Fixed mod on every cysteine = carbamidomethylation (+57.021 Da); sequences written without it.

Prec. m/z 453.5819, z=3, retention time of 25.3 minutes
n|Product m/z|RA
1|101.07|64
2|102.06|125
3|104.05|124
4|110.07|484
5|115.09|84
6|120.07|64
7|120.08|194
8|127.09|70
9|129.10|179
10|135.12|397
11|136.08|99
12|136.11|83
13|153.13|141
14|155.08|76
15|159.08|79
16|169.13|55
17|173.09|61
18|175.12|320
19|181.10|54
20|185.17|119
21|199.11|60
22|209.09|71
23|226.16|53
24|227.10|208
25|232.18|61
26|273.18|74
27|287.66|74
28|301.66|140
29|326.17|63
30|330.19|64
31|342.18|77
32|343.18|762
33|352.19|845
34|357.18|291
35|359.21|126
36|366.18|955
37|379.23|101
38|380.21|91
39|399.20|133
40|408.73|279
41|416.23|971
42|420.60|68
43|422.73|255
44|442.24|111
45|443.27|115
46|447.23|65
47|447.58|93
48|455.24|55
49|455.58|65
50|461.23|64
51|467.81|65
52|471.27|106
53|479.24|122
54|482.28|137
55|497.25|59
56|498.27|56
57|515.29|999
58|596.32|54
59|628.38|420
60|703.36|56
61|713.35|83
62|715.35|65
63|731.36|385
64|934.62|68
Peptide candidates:
* EGPRGPHLVGPSR - 99%
Formula: C58H95N21O17; Calculated monoisotopic mass: 1357.7215 Da; Share of listed intensity explained: 52%; Cleavages seen: 6 of 12; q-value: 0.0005; Species: Mus musculus; Observed mass: 1357.724 Da
What each peak is: 102.06 is a(1); 110.07 is Imm-H; 127.09 is internal-GP-CO; 155.08 is internal-GP; 159.08 is a(2); 175.12 is y(1); 342.18 is y(3)-NH3; 357.18 is b(7)-H2O(2+); 359.21 is y(3); 366.18 is b(7)(2+); 399.20 is y(4)-NH3; 416.23 is y(4); 422.73 is b(8)(2+); 447.58 is parent-H2O(3+); 479.24 is b(5)-H2O; 497.25 is b(5); 498.27 is y(5)-NH3; 515.29 is y(5); 628.38 is y(6); 703.36 is a(7); 713.35 is b(7)-H2O; 731.36 is b(7)

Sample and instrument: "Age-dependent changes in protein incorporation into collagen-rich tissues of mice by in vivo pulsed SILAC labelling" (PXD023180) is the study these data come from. Source organism: Mus musculus. Conditions of this sample: treatment: pulsed SILAC heavy lysine diet. Protease for the digest: trypsin. For these spectra the fragmentation method was HCD.